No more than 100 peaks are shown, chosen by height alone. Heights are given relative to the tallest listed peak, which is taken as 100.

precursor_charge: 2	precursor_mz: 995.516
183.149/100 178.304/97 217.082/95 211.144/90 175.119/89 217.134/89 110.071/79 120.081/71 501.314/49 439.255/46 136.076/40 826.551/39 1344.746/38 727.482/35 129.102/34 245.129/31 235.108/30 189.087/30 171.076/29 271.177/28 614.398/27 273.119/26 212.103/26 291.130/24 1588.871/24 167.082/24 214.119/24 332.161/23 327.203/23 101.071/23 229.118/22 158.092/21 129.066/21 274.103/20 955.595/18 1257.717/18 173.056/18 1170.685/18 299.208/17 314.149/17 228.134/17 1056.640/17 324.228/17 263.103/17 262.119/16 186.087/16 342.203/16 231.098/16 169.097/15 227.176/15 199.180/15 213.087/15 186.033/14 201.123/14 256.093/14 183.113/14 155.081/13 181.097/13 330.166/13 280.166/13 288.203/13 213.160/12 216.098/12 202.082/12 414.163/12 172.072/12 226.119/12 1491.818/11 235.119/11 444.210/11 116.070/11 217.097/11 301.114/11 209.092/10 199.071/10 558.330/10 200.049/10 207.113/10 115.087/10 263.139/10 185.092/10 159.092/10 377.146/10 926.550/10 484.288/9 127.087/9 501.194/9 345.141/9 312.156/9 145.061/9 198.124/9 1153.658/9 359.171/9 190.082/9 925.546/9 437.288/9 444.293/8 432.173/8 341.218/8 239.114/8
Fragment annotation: {"175.119": "y1", "288.203": "y2", "444.293": "y4", "501.314": "y5", "614.398": "y6", "727.482": "y7", "826.551": "y8", "955.595": "y9", "1056.640": "y10", "1170.685": "y11", "1257.717": "y12", "1344.746": "y13", "1491.818": "y14", "1588.871": "y15", "217.082": "b2", "274.103": "b3", "158.092": "y1-NH3", "271.177": "y2-NH3", "484.288": "y5-NH3", "1153.658": "y11-NH3", "199.071": "b2-H2O", "256.093": "b3-H2O", "189.087": "a2", "214.119": "internal GGV", "228.134": "internal IGG", "301.114": "internal DGQ", "312.156": "internal TEV-H2O", "314.149": "internal PFS-H2O", "327.203": "internal IGGV", "330.166": "internal TEV", "332.161": "internal PFS", "341.218": "internal LIGG", "342.203": "internal EVL", "345.141": "internal NTE", "432.173": "internal SNTE", "444.210": "internal NTEV", "101.071": "immonium Q", "120.081": "immonium F"}
What it could be:
#1 TDGQPFSSNTEVLIGGVLR (99%)
Elemental formula: C86H140N24O30; Intensity explained: 41%; Bonds covered: 16 of 18; Species: Scylla paramamosain; Neutral mass: 1989.017 Da

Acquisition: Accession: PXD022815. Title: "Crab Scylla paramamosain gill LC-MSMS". Source organism: Scylla paramamosain. The enzyme used for digestion was trypsin. Fragmentation was carried out by HCD, with Orbitrap Fusion Lumos as the instrument.